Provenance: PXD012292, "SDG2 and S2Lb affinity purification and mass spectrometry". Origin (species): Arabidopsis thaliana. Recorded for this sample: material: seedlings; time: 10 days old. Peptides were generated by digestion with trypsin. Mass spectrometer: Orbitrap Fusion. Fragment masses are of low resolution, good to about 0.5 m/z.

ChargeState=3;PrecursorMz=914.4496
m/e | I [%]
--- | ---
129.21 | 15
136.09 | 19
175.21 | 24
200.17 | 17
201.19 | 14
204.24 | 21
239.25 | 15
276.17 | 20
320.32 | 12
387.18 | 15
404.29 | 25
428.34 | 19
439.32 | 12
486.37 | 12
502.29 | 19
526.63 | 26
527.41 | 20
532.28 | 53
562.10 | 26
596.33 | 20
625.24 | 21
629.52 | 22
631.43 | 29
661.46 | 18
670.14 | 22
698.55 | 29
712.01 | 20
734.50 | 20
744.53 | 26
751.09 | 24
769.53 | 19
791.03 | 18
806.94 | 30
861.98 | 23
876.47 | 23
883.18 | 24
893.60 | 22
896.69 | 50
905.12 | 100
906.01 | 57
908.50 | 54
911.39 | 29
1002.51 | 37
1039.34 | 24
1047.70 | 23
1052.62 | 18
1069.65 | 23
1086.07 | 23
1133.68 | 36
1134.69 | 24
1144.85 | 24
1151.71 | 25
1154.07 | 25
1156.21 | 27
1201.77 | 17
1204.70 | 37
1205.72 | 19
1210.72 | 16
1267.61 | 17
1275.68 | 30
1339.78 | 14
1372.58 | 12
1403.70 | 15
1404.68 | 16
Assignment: RM(+15.99)VVSTYQAASGAGAAAMEELVQQTR
Confidence: 0.99
Chemical formula: C113H189N35O40S2
Monoisotopic mass: 2740.3272 Da
Explained intensity: 39%
Cleavages seen: 14 of 25
Observed mass: 2740.327 Da
Stretches of unproven order: R1-V4, S5-A9, A10-G12, Q24-T25
Matched peaks: a(1) at 129.21 | imm(Y) at 136.09 | y(1) at 175.21 | y(2) or a(2) at 276.17 | y(3) at 404.29 | b(4) at 502.29 | y(4) at 532.28 | y(5) at 631.43 | b(13)++ at 670.14 | b(14)++ at 698.55 | y(6) at 744.53 | b(16)++ at 769.53 | prec-H2O+++ at 908.50 | y(8) at 1002.51 | b(9) at 1052.62 | y(9) at 1133.68 | y(9) 13C at 1134.69 | y(10) at 1204.70 | y(10) 13C at 1205.72 | b(11) or y(24)-H2O++ at 1210.72 | b(12) at 1267.61 | y(11) at 1275.68 | y(13) at 1403.70 | y(13) 13C at 1404.68